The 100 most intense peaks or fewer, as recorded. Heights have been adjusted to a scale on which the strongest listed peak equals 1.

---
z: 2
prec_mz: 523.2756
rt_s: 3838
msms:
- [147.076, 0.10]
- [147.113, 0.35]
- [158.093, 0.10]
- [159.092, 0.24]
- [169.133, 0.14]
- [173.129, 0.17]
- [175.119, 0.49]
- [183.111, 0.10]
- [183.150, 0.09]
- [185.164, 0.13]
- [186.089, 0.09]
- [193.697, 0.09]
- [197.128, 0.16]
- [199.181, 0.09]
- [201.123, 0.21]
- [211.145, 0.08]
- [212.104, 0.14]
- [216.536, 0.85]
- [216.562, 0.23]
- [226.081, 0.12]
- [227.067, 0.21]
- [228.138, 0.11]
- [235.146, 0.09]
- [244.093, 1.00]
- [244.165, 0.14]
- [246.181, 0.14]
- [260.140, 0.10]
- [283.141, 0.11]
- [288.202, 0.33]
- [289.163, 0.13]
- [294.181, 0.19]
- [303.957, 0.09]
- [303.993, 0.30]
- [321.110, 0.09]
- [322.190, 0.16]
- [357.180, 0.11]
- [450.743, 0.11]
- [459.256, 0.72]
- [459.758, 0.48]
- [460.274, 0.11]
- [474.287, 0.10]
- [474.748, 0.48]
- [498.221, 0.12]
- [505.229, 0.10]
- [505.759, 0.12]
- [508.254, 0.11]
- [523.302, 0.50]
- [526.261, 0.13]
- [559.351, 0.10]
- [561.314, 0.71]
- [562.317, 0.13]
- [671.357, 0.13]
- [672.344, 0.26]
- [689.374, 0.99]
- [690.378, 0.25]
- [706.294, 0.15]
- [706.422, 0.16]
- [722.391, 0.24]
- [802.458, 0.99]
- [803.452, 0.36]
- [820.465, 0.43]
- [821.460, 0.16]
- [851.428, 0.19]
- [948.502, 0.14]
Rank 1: DQLQSWIR
Probability: 0.99
Chemical formula: C46H72N14O14
Calculated monoisotopic mass: 1044.5352 Da
Precursor error: +1.3 ppm
Protein: Torsin-1A (TOR1A, A0A3Q1MQM0)
Residues whose order the peaks leave open: D1-Q2
Labelled peaks: y1-NH3 = 158.093; immonium W = 159.092; y1 = 175.119; b2-H2O = 226.081; b2-NH3 = 227.067; b2 = 244.093; y2 = 288.202; b3 = 357.180; y3 = 474.287; y4 = 561.314; y4 isotope = 562.317; y5-H2O = 671.357; y5-NH3 = 672.344; y5 = 689.374; y5 isotope = 690.378; y6 = 802.458

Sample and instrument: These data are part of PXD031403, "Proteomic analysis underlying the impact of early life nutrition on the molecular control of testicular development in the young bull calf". This one is from Bos taurus. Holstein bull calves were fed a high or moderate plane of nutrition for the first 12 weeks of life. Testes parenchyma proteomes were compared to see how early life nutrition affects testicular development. Sample conditions: material: testes parenchyma. Proteins were proteolysed with trypsin. MS instrument: Q Exactive | fragmentation: HCD.